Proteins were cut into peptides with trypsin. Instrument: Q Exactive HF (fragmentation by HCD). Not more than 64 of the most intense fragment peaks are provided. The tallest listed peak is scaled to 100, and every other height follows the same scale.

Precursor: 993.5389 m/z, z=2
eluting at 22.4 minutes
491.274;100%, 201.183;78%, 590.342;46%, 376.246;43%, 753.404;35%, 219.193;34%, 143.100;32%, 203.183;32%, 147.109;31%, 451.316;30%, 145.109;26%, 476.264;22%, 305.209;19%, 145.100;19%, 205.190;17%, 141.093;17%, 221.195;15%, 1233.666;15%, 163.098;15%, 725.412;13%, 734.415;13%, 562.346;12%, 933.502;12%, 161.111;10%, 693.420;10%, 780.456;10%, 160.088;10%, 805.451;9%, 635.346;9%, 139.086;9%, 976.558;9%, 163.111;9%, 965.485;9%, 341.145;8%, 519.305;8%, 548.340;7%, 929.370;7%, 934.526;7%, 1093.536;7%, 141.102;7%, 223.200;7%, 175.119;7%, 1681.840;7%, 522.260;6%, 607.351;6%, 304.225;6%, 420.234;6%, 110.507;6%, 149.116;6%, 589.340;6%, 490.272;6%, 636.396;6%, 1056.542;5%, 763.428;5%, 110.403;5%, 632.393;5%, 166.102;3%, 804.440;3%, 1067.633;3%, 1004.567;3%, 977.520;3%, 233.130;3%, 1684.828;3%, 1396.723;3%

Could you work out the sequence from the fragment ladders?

From precursor m/z 993.5389 and charge 2+, the neutral mass comes to 1985.063 Da.

The y series goes from the C-terminus, and its starting value is water plus a proton (19.018):
y1 451.316: +432.298 = K(+304.21)
y3 636.396: +185.080 = a gap consistent with A + N, or G + Q
y4 693.420: +57.024 = G
y5 780.456: +87.036 = S
y? 1233.666: +453.210 = a gap, not read here
y? 1396.723: +163.057 = Y
Beyond the last y ion, up to the whole peptide (MH+): 589.35 = a gap consistent with E + R, or V + W, after taking off the terminal +304.21

For the b series, read from the N-terminus and start from a proton (1.007):
b1 376.246: +375.239 = A with the terminal +304.21
b2 491.274: +115.028 = D
b3 590.342: +99.068 = V
b4 753.404: +163.062 = Y
b6 965.485: +212.081 = a gap consistent with D + P
b7 1093.536: +128.051 = Q

Across the two ladders, b 1093.536 to the complement of y 780.456: 113.09 = L/I

Result: [iTRAQ8plex]-ADVY[212.081 Da]QLSG[185.080 Da]K[iTRAQ8plex], incomplete where a mass is shown. Each L may be isoleucine.

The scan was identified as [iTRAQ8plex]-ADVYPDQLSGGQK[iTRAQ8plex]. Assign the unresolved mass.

Gap 212.081 -> PD (212.080)
Gap 185.080 -> GQ (185.080)
Peptide mass: 1985.068 Da (calculated).

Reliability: 0.99
Peak identities: 491.274 = b2+, 590.342 = b3+, 376.246 = b1+, 753.404 = b4+, 451.316 = y1+, 305.209 = tag ion, 1233.666 = y9+, 725.412 = a4+, 562.346 = a3+, 693.420 = y4+, 780.456 = y5+, 965.485 = b6+, 341.145 = int PDQ, 1093.536 = b7+, 636.396 = y3+, 763.428 = y5-NH3+, 1004.567 = y7-NH3+, 1396.723 = y10+